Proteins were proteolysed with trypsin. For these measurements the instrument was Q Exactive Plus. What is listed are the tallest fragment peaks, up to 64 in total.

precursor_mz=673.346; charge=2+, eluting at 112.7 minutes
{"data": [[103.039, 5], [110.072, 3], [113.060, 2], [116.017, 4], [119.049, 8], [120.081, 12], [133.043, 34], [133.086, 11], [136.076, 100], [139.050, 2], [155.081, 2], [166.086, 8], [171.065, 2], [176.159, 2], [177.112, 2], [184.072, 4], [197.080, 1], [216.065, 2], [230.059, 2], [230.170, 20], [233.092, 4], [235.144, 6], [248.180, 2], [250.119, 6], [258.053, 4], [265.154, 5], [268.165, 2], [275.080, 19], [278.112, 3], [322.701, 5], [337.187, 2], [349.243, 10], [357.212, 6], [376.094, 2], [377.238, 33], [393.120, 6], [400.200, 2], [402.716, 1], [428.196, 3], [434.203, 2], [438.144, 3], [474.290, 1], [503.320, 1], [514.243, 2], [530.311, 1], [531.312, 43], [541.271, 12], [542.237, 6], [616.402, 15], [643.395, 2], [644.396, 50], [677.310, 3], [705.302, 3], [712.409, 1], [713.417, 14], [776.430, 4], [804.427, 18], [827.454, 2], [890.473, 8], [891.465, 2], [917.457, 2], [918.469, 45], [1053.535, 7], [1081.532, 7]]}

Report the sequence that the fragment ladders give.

With m/z 673.346 and charge 2+, the precursor has a neutral mass of 1344.677 Da.

b series | from N-terminus | start H+ (1.007):
b1 377.238: +376.231 = F with the terminal +229.16
b2 474.290: +97.052 = P
b3 531.312: +57.022 = G
b4 644.396: +113.084 = L/I
b5 804.427: +160.031 = C(+57.02)
b6 918.469: +114.042 = N
b7 1081.532: +163.063 = Y
Subtracting water and the last b ion from MH+: 246.14 = a gap that may be F + V (this step gives no order)

From these steps alone: (+229.16)-FPGLC(+57.02)NY[246.14 Da]. Each L may be isoleucine.

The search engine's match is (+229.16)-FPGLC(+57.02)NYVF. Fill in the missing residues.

246.14 Da is VF, whose residues add up to 246.137.
The peptide's calculated mass is 1344.674 Da.

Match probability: 0.99
Fragment assignments:
120.081	immonium F
133.043	immonium C(cam)
136.076	immonium Y
155.081	internal-PG
166.086	y1
230.170	intact tag
250.119	internal-NY-CO
265.154	y2
268.165	internal-PGL
275.080	internal-C(+57.02)N
278.112	internal-NY
349.243	a1
377.238	b1
428.196	internal-PGLC(+57.02)
438.144	internal-C(+57.02)NY
474.290	b2
503.320	a3
531.312	b3
542.237	internal-PGLC(+57.02)N
616.402	a4
644.396	b4
705.302	internal-PGLC(+57.02)NY
776.430	a5
804.427	b5
890.473	a6
918.469	b6
1053.535	a7
1081.532	b7